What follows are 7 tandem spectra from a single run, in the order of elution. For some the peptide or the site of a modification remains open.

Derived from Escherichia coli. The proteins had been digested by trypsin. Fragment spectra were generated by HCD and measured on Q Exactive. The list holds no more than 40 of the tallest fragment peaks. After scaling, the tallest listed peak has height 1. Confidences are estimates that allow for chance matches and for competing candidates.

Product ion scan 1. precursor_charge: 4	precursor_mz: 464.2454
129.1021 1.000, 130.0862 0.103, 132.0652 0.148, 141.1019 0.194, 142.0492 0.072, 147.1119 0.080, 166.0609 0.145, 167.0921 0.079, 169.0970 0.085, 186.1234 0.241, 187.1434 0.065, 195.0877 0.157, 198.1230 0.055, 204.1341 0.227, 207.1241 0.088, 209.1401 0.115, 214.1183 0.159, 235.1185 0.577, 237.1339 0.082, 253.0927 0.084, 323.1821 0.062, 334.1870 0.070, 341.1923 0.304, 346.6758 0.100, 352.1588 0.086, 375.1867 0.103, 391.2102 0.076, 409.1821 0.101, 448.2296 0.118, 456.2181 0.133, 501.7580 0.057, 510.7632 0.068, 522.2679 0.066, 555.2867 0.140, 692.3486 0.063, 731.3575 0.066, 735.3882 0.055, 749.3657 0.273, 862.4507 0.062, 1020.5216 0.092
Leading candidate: TK[Carboxymethyl]PHVNVGTIGHVDHGK (prob. 0.65) / anything else (prob. 0.35)
Fragment assignments: {"129.1021": "y1-18", "130.0862": "y1-17", "147.1119": "y1", "186.1234": "y2-18", "204.1341": "y2", "323.1821": "y3-18", "334.1870": "int. PHV", "341.1923": "y3", "346.6758": "y6^2", "352.1588": "int. HVD", "375.1867": "y7^2", "409.1821": "int. GHVD", "448.2296": "int. PHVN", "456.2181": "y4", "501.7580": "y10-18^2", "510.7632": "y10^2", "522.2679": "b4", "555.2867": "y5", "692.3486": "y6", "731.3575": "y7-18", "749.3657": "y7", "862.4507": "y8", "1020.5216": "y10"}

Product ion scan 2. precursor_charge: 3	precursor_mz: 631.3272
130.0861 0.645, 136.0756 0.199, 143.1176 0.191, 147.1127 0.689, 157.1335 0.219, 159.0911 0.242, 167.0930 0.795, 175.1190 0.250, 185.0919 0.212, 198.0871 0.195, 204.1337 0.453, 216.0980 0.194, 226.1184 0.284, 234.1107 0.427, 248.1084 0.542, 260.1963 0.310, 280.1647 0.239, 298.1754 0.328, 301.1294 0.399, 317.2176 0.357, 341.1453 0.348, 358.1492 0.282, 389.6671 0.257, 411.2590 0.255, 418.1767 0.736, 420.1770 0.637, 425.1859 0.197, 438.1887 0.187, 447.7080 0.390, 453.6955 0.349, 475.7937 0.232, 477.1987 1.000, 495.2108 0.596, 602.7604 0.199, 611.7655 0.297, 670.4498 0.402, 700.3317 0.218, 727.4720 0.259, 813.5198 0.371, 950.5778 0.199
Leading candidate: HYH[Carbamidomethyl]PQDATTNPSLLLK (prob. 0.15) / [Carbamidomethyl]-HYHPQDATTNPSLLLK (prob. 0.15) / H[Carbamidomethyl]YHPQDATTNPSLLLK (prob. 0.05) / anything else (prob. 0.65)
These differ only in where the modification sits.
Fragment assignments (top candidate): {"130.0861": "y1-17", "136.0756": "Y immonium", "147.1127": "y1", "185.0919": "int. PS", "198.0871": "int. TN-18", "216.0980": "int. TN", "226.1184": "int. PQ", "248.1084": "b3^2", "260.1963": "y2", "280.1647": "int. PSL-18", "298.1754": "int. PSL", "301.1294": "b2", "341.1453": "int. PQD", "358.1492": "int. YH[Carbamidomethyl]", "411.2590": "int. PSLL", "418.1767": "b6^2", "453.6955": "b7^2", "477.1987": "b3-18", "495.2108": "b3", "602.7604": "b10-18^2", "611.7655": "b10^2", "670.4498": "y6"}

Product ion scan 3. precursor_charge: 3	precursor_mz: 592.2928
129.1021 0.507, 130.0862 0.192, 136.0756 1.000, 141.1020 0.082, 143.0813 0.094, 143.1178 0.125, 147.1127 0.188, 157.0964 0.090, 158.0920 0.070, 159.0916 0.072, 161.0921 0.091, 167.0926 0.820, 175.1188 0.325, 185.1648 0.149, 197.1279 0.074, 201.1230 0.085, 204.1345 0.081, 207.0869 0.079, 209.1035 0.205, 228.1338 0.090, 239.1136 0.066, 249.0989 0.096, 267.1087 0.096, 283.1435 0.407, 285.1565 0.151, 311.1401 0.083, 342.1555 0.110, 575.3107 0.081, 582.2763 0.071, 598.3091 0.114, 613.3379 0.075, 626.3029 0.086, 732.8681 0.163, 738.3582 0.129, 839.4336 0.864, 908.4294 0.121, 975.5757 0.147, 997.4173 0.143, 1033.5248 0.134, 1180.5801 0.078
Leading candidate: FYGVQFH[Carbamidomethyl]PEVTHTR (prob. 0.40) / anything else (prob. 0.60)
Fragment assignments: {"129.1021": "int. GV-28", "136.0756": "Y immonium", "157.0964": "int. GV", "158.0920": "y1-17", "175.1188": "y1", "201.1230": "int. VT", "228.1338": "int. VQ", "239.1136": "int. TH", "283.1435": "a2", "285.1565": "int. GVQ", "311.1401": "b2", "342.1555": "int. FH[Carbamidomethyl]", "582.2763": "y9-17^2", "613.3379": "y5", "732.8681": "y12^2", "839.4336": "y7", "1033.5248": "y8", "1180.5801": "y9"}

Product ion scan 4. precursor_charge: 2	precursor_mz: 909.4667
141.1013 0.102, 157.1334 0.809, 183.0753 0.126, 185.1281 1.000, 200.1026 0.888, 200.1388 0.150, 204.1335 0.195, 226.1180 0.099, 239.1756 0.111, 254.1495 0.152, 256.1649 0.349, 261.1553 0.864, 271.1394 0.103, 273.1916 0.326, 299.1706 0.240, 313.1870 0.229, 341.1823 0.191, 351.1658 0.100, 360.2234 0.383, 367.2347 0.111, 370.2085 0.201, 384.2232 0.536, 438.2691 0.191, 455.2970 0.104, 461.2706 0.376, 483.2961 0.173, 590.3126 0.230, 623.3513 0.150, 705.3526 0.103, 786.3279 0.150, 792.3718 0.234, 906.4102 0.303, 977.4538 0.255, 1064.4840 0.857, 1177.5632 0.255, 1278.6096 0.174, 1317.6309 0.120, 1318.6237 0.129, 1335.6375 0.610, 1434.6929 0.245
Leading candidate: no confident match

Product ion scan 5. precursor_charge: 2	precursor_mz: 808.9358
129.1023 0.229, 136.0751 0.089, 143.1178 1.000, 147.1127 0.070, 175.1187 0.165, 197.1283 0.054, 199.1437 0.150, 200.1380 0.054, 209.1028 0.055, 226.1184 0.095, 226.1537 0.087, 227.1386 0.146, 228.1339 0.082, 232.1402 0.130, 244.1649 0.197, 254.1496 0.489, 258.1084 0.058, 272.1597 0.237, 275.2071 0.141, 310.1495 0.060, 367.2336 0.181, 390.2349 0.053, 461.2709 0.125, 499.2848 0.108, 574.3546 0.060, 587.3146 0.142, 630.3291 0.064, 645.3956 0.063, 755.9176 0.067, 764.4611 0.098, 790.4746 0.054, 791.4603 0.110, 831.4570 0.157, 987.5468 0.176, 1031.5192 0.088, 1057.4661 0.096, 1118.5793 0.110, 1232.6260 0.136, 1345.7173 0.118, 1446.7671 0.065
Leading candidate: [Carbamidomethyl]-ITLNMGVGEAIADKK (prob. 0.85) / anything else (prob. 0.15)
Monoisotopic mass: 1615.8603 Da | Cleavages seen: 12 of 14 | Species: Escherichia coli | Order taken from the database: G6-V7, G8-E9
Fragment assignments: {"129.1023": "y1-18", "143.1178": "a1", "147.1127": "y1", "200.1380": "int. LN-28", "228.1339": "int. LN", "244.1649": "a2", "254.1496": "b2-18", "258.1084": "int. GEA", "272.1597": "b2", "275.2071": "y2", "367.2336": "b3-18", "390.2349": "y3", "461.2709": "y4", "499.2848": "b4", "574.3546": "y5", "630.3291": "b5", "645.3956": "y6", "831.4570": "y8", "987.5468": "y10", "1118.5793": "y11", "1232.6260": "y12", "1345.7173": "y13", "1446.7671": "y14"}

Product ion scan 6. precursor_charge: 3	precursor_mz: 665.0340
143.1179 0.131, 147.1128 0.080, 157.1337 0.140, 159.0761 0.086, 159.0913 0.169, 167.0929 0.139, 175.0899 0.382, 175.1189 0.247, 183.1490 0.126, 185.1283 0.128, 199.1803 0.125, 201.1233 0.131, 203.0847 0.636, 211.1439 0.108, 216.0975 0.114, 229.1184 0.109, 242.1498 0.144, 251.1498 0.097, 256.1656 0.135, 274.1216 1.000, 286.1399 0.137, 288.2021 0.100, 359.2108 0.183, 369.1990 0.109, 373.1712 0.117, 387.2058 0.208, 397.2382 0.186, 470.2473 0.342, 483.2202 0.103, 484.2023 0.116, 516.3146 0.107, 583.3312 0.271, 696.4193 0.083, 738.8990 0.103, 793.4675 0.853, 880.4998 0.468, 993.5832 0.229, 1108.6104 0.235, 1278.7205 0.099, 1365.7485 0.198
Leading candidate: MAALIQSGLDLSPIITH[Carbamidomethyl]R (prob. 0.75) / anything else (prob. 0.25)
Fragment assignments: {"157.1337": "int. AL-28", "175.0899": "a2", "175.1189": "y1", "183.1490": "int. PI-28", "185.1283": "int. AL", "201.1233": "int. LS", "203.0847": "b2", "211.1439": "int. PI", "216.0975": "int. QS", "229.1184": "int. LD", "242.1498": "int. IQ", "256.1656": "int. AAL", "274.1216": "b3", "286.1399": "int. GLD", "359.2108": "a4", "369.1990": "y2", "373.1712": "int. SGLD", "387.2058": "b4", "397.2382": "y6^2", "470.2473": "y3", "583.3312": "y4", "696.4193": "y5", "738.8990": "y13-17^2", "793.4675": "y6", "880.4998": "y7", "993.5832": "y8", "1108.6104": "y9", "1278.7205": "y11", "1365.7485": "y12"}

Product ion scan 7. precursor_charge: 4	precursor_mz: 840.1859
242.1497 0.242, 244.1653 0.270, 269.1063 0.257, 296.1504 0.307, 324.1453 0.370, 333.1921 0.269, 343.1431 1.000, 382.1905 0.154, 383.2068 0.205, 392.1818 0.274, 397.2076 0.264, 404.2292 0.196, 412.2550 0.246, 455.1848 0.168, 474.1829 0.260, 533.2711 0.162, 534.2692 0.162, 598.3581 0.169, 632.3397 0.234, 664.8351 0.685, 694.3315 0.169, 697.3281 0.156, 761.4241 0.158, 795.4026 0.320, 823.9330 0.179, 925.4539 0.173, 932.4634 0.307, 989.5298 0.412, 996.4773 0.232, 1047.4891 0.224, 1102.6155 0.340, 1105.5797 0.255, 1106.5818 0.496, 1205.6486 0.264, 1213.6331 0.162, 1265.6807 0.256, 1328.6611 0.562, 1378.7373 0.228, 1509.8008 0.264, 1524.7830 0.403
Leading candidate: KLQLDYIDLYLMHWPVPAIDHYVEAWK via the M+1 peak (prob. 0.99)
Monoisotopic mass: 3355.7104 Da | Cleavages seen: 16 of 26 | Species: Escherichia coli | Order taken from the database: K1-D5, I7-D8, L11-M12, P15-V16, P17-I19, W26-K27
Fragment assignments: {"242.1497": "int. LQ", "269.1063": "int. MH", "296.1504": "int. HW-28", "324.1453": "int. HW", "333.1921": "y2", "382.1905": "int. LMH", "383.2068": "int. WPV", "392.1818": "int. LDY", "397.2076": "int. PAID", "404.2292": "y3", "455.1848": "int. MHW", "533.2711": "y4", "534.2692": "int. PAIDH", "598.3581": "b5", "632.3397": "y5", "664.8351": "y11^2", "697.3281": "int. PAIDHY", "761.4241": "b6", "795.4026": "y6", "823.9330": "b13^2", "932.4634": "y7", "989.5298": "b8", "1047.4891": "y8", "1102.6155": "b9", "1265.6807": "b10", "1328.6611": "y11", "1509.8008": "b12", "1524.7830": "y13"}